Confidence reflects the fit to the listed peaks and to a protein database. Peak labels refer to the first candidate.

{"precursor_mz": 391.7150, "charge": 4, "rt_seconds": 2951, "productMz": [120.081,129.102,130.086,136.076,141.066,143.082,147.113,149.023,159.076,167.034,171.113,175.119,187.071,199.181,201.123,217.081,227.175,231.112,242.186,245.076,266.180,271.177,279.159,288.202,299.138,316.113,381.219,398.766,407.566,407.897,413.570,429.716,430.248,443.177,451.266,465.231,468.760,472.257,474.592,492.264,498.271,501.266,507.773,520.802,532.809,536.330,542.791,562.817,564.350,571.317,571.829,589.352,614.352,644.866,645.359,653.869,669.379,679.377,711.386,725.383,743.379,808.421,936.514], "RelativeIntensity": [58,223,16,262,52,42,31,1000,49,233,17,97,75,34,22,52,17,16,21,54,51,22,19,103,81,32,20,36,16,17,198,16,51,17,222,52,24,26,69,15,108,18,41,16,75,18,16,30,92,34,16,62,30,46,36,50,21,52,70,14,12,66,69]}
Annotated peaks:
y1: 175.119
y2: 288.202
y3: 451.266
y4: 564.350
y5: 679.377
y6: 808.421
y7: 936.514
y7(2+): 468.760
y8(2+): 532.809
y9(2+): 589.352
y10(2+): 653.869
y11(2+): 711.386
y11(3+): 474.592
y12(3+): 498.271
b2: 143.082
y2-NH3: 271.177
y10-H2O(2+): 644.866
y10-NH3(2+): 645.359
int ADE: 316.113
int KKED: 501.266
Y immonium: 136.076
Proposed sequence: AADELKKEDIYIR
P(correct): 99%
Also possible: none in contention
Calculated mass: 1562.8304 Da
Error: +0.3 ppm
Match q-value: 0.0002

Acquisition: Cleaved with trypsin. Method used for fragmentation: HCD.